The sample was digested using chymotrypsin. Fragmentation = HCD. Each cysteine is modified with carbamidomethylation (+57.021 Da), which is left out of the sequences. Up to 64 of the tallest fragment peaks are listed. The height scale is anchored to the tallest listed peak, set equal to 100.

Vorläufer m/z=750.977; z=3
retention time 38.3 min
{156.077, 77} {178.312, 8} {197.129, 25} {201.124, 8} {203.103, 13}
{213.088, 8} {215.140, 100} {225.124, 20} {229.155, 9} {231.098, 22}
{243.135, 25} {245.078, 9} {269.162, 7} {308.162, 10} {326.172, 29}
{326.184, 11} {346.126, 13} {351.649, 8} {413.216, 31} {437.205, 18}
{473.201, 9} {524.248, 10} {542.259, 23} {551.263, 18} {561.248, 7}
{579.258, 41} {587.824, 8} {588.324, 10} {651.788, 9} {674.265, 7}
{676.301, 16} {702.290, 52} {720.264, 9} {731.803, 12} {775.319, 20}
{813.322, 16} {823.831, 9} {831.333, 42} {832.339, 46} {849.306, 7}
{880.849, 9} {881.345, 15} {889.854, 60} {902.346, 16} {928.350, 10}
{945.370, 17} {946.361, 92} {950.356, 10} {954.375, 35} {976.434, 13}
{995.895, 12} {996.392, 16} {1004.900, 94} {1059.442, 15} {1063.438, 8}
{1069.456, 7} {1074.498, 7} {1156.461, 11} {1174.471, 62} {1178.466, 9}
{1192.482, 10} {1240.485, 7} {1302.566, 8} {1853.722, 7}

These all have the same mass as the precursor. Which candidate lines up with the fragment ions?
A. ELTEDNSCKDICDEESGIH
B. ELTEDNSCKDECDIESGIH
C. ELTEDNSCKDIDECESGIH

Candidate C.

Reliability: 99%
Ion assignments: a2 215.140, y17++ 1004.900, y8 946.361, y1 156.077, y10 1174.471, y15++ 889.854, b6 702.290, y14++ 832.339, y7 831.333, y16++ 954.375, y4 413.216, b3-H2O 326.172, b2 243.135, y5 542.259, int. TE 231.098, b13++ 775.319, b2-H2O 225.124, y16-H2O++ 945.370, y17-NH3++ 996.392, y7-H2O 813.322, y9 1059.442, y15-NH3++ 881.345, int. TE-CO 203.103, int. TED 346.126, y12++ 731.803, y17-H2O++ 995.895, y3 326.184, y10-H2O 1156.461, b10 1192.482, y8-H2O 928.350, y5-H2O 524.248, y15-H2O++ 880.849, y11++ 651.788, y14-NH3++ 823.831, int. ED 245.078, int. TE-H2O 213.088, y11 1302.566, y6++ 351.649, y2 269.162